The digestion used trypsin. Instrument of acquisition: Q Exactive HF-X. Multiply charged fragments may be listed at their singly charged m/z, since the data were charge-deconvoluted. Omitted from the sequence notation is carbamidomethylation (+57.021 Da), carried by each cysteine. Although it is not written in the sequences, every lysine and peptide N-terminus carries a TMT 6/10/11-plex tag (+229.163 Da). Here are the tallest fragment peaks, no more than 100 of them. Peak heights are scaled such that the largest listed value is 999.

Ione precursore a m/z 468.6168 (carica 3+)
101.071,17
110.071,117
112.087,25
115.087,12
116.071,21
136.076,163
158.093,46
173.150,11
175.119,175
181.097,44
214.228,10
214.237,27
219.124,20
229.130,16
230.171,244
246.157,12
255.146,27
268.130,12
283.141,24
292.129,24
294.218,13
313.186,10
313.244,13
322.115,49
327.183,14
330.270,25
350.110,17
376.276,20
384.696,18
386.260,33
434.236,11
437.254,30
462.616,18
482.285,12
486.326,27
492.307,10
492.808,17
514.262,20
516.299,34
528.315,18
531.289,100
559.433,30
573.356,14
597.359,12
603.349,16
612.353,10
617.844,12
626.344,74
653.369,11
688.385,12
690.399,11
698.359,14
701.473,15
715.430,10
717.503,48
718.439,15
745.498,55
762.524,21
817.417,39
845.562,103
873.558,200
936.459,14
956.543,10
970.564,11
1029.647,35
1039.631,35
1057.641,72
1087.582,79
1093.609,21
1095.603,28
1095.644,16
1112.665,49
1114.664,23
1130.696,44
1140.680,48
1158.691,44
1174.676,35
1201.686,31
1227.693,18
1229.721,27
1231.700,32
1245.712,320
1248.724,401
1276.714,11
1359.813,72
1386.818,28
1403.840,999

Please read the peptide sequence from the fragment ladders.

From precursor m/z 468.6168 and charge 3+, the neutral mass comes to 1402.829 Da.

y series, read from the C-terminus, beginning at water plus a proton (19.018):
y1 175.119: +156.101 = R
y2 246.157: +71.038 = A
y4 434.236: +188.079 = a gap consistent with G + M, or S + T
y5 531.289: +97.053 = P
y? 817.417: +286.128 = a gap of unknown composition
Last y ion to whole peptide (MH+): 586.42 = K(+229.16) with the terminal +229.16

b ions read from the N-terminal end; the starting point is a proton (1.007):
b? 745.498: +744.491 = a gap of unknown composition
b? 873.558: +128.060 = Q
b? 1057.641: +184.083 = a gap consistent with P + S
b? 1158.691: +101.050 = T
b? 1229.721: +71.030 = A
Going from the last b ion to the whole peptide (MH+ minus water): 156.10 = R

b 745.498 plus y 817.417 differs from the neutral mass plus two protons by 158.07 = a gap consistent with A + S, or G + T
b 1057.641 plus y 434.236 differs from the neutral mass plus two protons by 87.03 = S

Combined: K(158.07 Da)QPSTAR. These steps give only the mass of each gap.

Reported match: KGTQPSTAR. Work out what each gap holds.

The gap of 158.07 is GT, calculated 158.069.
Calculated mass 1402.830 Da; observed 1402.829 Da.

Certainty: 0.99
Annotation:
1403.84 prec
230.17 tag ion
873.56 b4
175.12 y1
845.56 a4
531.29 y5
1057.64 b6
745.50 b3
717.50 a3
1140.68 b7-H2O
158.09 y1-NH3
1158.69 b7
1130.70 a7
817.42 y8
1039.63 b6-H2O
1029.65 a6
559.43 a1
1229.72 b8
112.09 imm(R-NH3)
514.26 y5-NH3
462.62 prec-H2O+++
101.07 imm(Q)
229.13 y2-NH3
294.22 b1++
246.16 y2
434.24 y4